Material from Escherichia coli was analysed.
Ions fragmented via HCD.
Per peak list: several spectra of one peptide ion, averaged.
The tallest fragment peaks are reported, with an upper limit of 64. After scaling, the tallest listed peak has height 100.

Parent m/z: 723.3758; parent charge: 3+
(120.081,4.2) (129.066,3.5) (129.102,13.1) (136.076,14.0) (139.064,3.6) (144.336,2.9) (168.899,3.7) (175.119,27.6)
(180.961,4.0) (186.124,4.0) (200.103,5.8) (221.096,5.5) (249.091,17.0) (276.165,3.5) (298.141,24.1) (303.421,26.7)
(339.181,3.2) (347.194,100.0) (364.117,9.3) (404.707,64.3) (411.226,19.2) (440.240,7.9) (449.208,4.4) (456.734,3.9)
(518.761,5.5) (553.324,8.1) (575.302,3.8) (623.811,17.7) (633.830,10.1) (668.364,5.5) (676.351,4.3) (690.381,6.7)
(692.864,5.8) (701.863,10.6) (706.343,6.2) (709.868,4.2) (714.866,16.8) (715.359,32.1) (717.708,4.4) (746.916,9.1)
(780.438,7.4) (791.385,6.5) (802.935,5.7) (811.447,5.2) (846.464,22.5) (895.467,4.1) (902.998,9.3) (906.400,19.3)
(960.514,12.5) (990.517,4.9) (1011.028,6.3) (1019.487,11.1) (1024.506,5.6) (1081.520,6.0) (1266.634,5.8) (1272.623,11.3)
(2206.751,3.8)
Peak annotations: 175.119 [y1 +R], 440.240 [y3 +QH], 553.324 [y4 +L], 780.438 [y6 +NL], 895.467 [y7 +D], 1081.520 [y9 +DA], 1266.634 [y11 +GK], 633.830 [y11²⁺], 690.381 [y12²⁺ +L], 746.916 [y13²⁺ +L], 846.464 [y15²⁺ +AQ], 902.998 [y16²⁺ +I], 960.514 [y17²⁺ +D], 1011.028 [y18²⁺ +T], 249.091 [b2 +M(ox)T], 364.117 [b3 +D], 221.096 [a2], 717.708 [prec-NH3³⁺]
Matches:
1. M(ox)TDIAQLLGKDADNLLQHR, firm, 99%
Modifications: oxidation on M1
Chemical formula: C91H154N28O31S
Monoisotopic mass: 2167.1056 Da
From protein: Fructose-bisphosphate aldolase class 1 (fbaB, P0A991)
Residues: 1-19
Order not shown by the fragments: A5-Q6, G9-K10, D11-A12, N14-L15, Q17-H18